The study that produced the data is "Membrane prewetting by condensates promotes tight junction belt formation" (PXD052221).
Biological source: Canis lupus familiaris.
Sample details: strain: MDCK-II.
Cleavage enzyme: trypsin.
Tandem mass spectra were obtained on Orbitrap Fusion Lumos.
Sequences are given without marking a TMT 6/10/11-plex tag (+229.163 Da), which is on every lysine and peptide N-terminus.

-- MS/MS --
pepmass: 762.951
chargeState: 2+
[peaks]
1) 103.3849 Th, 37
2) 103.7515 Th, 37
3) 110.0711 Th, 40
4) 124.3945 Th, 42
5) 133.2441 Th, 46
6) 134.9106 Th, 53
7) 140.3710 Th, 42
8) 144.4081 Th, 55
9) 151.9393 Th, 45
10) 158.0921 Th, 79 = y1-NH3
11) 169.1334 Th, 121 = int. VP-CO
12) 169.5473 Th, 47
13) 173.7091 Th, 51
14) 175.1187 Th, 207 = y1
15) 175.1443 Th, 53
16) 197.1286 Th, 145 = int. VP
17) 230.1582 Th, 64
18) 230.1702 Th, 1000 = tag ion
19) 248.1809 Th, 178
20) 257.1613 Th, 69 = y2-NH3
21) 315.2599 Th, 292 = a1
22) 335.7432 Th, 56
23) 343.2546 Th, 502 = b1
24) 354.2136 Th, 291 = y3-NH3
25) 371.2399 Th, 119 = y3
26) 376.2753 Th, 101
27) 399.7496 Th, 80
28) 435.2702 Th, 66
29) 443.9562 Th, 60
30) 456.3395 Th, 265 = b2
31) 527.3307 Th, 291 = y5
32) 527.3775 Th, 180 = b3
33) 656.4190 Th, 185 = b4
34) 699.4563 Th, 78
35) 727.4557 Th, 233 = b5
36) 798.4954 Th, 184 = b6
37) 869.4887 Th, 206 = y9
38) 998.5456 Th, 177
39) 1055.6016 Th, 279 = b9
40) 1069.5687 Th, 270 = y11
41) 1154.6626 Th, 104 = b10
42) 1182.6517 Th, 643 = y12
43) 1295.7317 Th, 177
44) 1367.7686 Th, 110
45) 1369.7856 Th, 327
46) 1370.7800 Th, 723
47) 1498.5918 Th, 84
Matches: {"ILAEAAAEGVPVR": "very high"}
Modified residues: only the fixed ones | Molecular formula: C65[13C]4H118N17[15N]O20 | Theoretical neutral mass: 1523.8874 Da | Bonds covered: 10 of 12 | Measured neutral mass: 1523.887 Da